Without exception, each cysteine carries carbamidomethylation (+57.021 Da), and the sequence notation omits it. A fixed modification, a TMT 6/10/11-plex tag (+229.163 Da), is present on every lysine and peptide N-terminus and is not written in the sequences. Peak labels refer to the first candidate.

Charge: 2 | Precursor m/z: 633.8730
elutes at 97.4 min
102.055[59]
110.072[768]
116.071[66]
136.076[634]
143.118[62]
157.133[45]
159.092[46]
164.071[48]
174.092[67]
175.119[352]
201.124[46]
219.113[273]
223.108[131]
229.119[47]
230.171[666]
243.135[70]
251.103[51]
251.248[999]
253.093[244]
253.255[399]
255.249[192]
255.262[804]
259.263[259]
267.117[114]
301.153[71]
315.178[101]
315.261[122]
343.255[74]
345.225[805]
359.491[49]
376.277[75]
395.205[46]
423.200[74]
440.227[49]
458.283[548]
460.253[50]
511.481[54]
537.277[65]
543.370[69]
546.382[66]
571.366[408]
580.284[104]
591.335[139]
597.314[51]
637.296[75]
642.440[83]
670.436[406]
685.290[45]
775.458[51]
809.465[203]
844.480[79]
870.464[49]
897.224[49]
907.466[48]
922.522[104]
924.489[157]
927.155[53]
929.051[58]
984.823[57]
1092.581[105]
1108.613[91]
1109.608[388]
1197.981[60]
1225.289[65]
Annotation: 345.225 y3 | 110.072 H immonium | 230.171 whole tag | 458.283 b2 | 571.366 b3 | 670.436 b4 | 175.119 y1 | 809.465 y7 | 924.489 y8 | 315.261 a1 | 922.522 b6 | 580.284 y5-NH3 | 642.440 a4 | 423.200 internal HDGL | 343.255 b1 | 543.370 a3 | 597.314 y5 | 460.253 y4 | 907.466 y8-NH3
Potential peptides:
1) IDLVHDGLR - 99%
Formula: C53[13C]4H96N15[15N]O16
Calculated mass: 1265.7295 Da
Matched intensity: 44%
Source protein: Fibrinogen C-terminal domain-containing protein (MGAL_10B041705, A0A8B6FCI8)
Organism: Mytilus galloprovincialis
Precursor neutral mass: 1265.731 Da

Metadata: Sample: Mytilus galloprovincialis. The peptides result from digestion with trypsin. The mass spectrometer was LTQ Orbitrap Elite.